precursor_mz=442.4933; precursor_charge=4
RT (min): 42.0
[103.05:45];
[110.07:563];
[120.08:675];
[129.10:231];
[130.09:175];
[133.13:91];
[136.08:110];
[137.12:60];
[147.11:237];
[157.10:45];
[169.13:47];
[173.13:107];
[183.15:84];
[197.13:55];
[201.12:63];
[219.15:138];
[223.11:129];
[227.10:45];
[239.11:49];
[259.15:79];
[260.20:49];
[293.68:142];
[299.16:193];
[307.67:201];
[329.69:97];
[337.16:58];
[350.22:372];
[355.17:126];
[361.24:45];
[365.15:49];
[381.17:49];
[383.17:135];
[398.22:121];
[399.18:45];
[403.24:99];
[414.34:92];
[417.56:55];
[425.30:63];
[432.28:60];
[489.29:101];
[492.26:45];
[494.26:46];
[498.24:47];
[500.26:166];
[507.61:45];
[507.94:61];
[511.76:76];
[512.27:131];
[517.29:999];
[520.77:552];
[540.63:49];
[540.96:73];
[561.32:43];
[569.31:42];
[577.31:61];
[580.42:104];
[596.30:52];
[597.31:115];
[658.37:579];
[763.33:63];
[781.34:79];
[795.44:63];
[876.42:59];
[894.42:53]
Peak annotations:
ion	m/z
immonium H	110.07
immonium F	120.08
y1-18	129.10
y1-17	130.09
y1	147.11
a2	219.15
internal-PE	227.10
internal-TH	239.11
b4^2	259.15
y2	260.20
b5-17^2	299.16
b5^2	307.67
y6^2	329.69
y3	361.24
internal-GSTH	383.17
y7^2	398.22
internal-PEAT	399.18
b3	403.24
y12^3	417.56
y4	432.28
a4	489.29
y9^2	492.26
b4-17	500.26
y14^3	507.61
y14^3 iso1	507.94
y10-18^2	511.76
internal-PEATL	512.27
b4	517.29
y10^2	520.77
y15^3	540.63
y15^3 iso1	540.96
y5	561.32
y11^2	577.31
b5-17	597.31
y6	658.37
y7	795.44
Best hit: FVRNPLGSTHPEATLK (0.99)
Modifications: none | Monoisotopic mass: 1765.9475 Da | Matched intensity: 73% | Bonds covered: 14 of 15 | From protein: Lipopolysaccharide-responsive and beige-like anchor protein (LRBA, P50851) | Protein positions: 1995-2010 | Protein's organism: Homo sapiens | Measured neutral mass: 1765.944 Da | Order not fixed by the main ion series: S8-T9

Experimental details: The sample was sourced from Homo sapiens. The peptides result from digestion with trypsin. Tandem mass spectra were obtained by HCD.